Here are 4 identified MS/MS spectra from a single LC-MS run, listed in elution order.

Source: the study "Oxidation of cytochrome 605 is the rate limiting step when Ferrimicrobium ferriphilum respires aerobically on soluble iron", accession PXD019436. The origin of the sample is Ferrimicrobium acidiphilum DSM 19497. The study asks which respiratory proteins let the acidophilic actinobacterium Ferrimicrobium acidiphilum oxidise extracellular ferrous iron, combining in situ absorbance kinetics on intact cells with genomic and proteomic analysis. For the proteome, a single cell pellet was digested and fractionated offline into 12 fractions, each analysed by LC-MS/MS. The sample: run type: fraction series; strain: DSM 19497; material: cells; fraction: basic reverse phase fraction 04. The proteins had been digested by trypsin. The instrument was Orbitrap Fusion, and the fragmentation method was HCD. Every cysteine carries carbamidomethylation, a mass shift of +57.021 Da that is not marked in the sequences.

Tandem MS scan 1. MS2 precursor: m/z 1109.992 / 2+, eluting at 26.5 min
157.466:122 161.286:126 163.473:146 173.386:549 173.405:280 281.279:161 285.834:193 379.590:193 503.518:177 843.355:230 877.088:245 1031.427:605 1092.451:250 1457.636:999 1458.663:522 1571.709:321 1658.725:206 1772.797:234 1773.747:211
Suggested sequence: TVM[Oxidation]VNSNPETVSTDYDTSSR
Reliability: 90%
Mods: oxidation on M3
Calculated mass: 2217.9696 Da
Share of listed intensity explained: 45%
Source protein: Carbamoyl phosphate synthase large chain (carB, A0A0D8FSU5)
Residues: 600-619
Order not shown by the fragments: T1-V4, P8-V11, S12-T13, D14-R20
Fragment assignments: 1457.636 = y13; 1031.427 = y9; 1571.709 = y14; 1772.797 = y16; 843.355 = y7; 1658.725 = y15

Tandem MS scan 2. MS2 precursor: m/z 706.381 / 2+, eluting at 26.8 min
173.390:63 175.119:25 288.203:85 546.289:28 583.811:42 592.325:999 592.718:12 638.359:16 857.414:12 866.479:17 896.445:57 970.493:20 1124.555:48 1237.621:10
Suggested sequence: IDPVIGRDEEIR
Reliability: 90%
Mods: none
Calculated mass: 1410.7467 Da
Share of listed intensity explained: 90%
Source protein: Chaperone protein ClpB (clpB, A0A0D8FVV8)
Residues: 165-176
Order not shown by the fragments: I1-D2, P3-D8
Fragment assignments: 592.325 = y10 2+; 288.203 = y2; 1124.555 = b10; 583.811 = y10-NH3 2+; 546.289 = y4; 175.119 = y1; 970.493 = y8-NH3; 866.479 = b8; 638.359 = internal PVIGRD; 857.414 = y7-NH3

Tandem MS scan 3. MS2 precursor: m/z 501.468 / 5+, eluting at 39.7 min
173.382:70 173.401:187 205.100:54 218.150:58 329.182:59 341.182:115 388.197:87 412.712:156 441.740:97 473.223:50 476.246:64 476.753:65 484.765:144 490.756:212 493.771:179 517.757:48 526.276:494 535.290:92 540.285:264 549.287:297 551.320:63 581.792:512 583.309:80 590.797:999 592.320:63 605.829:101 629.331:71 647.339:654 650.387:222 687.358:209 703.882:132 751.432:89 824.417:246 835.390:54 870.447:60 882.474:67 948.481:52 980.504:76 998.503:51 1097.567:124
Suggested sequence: PDKPLVTMSQLLEAGVHFGHQAK
Reliability: 99%
Mods: none
Calculated mass: 2502.3053 Da
Share of listed intensity explained: 80%
Source protein: Small ribosomal subunit protein uS2 (rpsB, A0A0D8FWS9)
Residues: 2-24
Order not shown by the fragments: P1-K3, P4-L5, S9-Q10, G15-V16, G19-Q21, A22-K23
Fragment assignments: 590.797 = y11 2+; 647.339 = y12 2+; 581.792 = y11-H2O 2+; 526.276 = y10 2+; 549.287 = b10 2+; 540.285 = y5; 824.417 = y7; 650.387 = b6; 490.756 = y9 2+; 687.358 = y6; 412.712 = y7 2+; 703.882 = y13 2+; 1097.567 = b10; 341.182 = b3; 605.829 = b11 2+; 441.740 = b8 2+; 751.432 = b7; 980.504 = y9; 629.331 = internal PLVTMS; 882.474 = b8; 551.320 = b5; 329.182 = y3-NH3; 218.150 = y2; 517.757 = y10-NH3 2+

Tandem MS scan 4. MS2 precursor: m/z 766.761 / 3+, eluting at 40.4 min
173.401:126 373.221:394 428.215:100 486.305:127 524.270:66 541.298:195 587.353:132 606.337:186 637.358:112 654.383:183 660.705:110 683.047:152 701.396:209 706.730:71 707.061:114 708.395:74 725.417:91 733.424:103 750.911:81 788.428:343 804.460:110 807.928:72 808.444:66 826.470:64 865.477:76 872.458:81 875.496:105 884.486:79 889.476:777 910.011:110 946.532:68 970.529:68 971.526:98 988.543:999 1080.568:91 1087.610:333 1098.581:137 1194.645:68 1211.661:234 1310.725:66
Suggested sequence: LANELLATGTNLVVTSNTLPTR
Reliability: 99%
Mods: none
Calculated mass: 2297.2591 Da
Share of listed intensity explained: 75%
Source protein: AFG1-like ATPase (FEAC_00760, A0A0D8FYH3)
Residues: 176-197
Order not shown by the fragments: L1-E4, T10-N11, P20-R22
Fragment assignments: 988.543 = y9; 889.476 = y8; 373.221 = y3; 788.428 = y7; 1087.610 = y10; 1211.661 = b12; 701.396 = y6; 541.298 = b5; 654.383 = b6; 1098.581 = b11; 587.353 = y5; 486.305 = y4; 637.358 = b6-NH3; 428.215 = b4; 971.526 = y9-NH3; 725.417 = b7; 1080.568 = b11-H2O; 865.477 = b9-H2O; 708.395 = y13 2+; 970.529 = y9-H2O; 1194.645 = b12-NH3; 1310.725 = b13; 524.270 = b5-NH3; 826.470 = b8